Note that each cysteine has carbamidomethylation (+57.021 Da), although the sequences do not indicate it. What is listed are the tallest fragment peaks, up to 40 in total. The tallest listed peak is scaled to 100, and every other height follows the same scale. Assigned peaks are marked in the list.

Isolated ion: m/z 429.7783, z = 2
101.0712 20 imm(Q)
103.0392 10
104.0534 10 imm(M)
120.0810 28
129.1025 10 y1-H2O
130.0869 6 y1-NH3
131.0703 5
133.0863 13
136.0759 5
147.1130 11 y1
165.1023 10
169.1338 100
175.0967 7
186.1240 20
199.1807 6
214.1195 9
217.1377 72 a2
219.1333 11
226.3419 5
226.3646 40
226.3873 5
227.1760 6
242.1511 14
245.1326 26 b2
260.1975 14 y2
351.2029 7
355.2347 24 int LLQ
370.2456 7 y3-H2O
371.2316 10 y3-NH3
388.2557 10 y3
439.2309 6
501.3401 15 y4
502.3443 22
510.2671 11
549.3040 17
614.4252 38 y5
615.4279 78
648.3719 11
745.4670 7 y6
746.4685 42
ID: LMLLQIK
Confidence: 0.99
Modified residues: none; Elemental formula: C40H75N9O9S; Monoisotopic mass: 857.5408 Da; Explained intensity: 37%; Cleavages seen: 6 of 6; Source protein: Supervillin (SVIL, O95425); Position in protein: 1443-1449; Observed mass: 857.542 Da; Order taken from the database: none

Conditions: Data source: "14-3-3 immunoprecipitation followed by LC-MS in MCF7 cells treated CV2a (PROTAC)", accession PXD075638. Organism of origin: Homo sapiens. The study tests whether a molecular glue-based PROTAC (CV2a), linking a 14-3-3/ERα stabilizer to a VHL ligand, stabilizes the 14-3-3/ERα complex in cells. MCF7 cells were treated with vehicle (DMSO) or 10 µM CV2a for 6 or 24 h, and endogenous 14-3-3 was immunoprecipitated and its interactors were profiled by label-free LC-MS/MS. The sample: strain: MCF7; material: cells; extract: pan-14-3-3 immunoprecipitation. Enzyme: trypsin. The spectra come from Orbitrap Exploris 480, and fragmentation was by HCD.